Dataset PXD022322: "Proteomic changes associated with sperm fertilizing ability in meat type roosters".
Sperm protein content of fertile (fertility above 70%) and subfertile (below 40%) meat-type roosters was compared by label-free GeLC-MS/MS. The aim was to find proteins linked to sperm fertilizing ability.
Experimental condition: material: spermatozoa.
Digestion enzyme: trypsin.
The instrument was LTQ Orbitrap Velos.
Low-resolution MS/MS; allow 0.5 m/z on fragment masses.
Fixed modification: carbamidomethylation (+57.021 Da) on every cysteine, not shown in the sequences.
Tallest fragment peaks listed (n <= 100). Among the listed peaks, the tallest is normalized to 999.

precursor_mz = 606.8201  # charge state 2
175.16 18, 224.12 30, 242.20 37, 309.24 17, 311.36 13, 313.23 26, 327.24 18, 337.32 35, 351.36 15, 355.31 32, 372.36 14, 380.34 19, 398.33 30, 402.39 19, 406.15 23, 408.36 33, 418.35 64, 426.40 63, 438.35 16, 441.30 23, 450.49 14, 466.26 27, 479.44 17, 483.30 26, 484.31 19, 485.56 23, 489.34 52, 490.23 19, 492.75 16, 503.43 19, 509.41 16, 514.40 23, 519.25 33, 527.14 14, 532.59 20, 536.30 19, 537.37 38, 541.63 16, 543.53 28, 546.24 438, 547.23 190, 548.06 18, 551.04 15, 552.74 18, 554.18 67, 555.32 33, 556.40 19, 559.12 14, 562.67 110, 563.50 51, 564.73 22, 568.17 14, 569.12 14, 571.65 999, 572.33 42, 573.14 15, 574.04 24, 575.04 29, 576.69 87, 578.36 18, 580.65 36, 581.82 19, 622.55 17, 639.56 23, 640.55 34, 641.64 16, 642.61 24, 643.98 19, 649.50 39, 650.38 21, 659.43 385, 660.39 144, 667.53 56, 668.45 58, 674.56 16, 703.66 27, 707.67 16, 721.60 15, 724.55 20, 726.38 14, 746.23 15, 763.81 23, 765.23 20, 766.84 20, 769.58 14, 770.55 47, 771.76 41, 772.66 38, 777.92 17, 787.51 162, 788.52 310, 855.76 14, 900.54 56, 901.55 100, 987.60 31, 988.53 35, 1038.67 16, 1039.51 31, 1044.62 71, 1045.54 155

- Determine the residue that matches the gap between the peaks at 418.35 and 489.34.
  A gap of 70.99 fits alanine (A), residue mass 71.04.

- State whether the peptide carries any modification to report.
  No modification to report.

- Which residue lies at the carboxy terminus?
  Arginine, R.

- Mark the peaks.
  b4	313.23
a5	398.33
b5-H2O	408.36
y3	418.35
b5	426.40
y4	489.34
y4 iso1	490.23
b6-NH3	537.37
y5	546.24
y5 iso1	547.23
y11-H2O^2+	562.67
y11^2+	571.65
b7-H2O	649.50
y6	659.43
y6 iso1	660.39
b7	667.53
y7-NH3	770.55
y7	787.51
y8	900.54
y9	987.60
y10	1044.62

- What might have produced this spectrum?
  * APGSLQLGAQDR, very strong

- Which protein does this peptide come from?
  hexokinase (HK3, A0A8V0Y5M6), residues 141 to 152.

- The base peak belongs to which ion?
  m/z 571.65, ion y11^2+, the last 11 residues (PGSLQLGAQDR), charge 2+.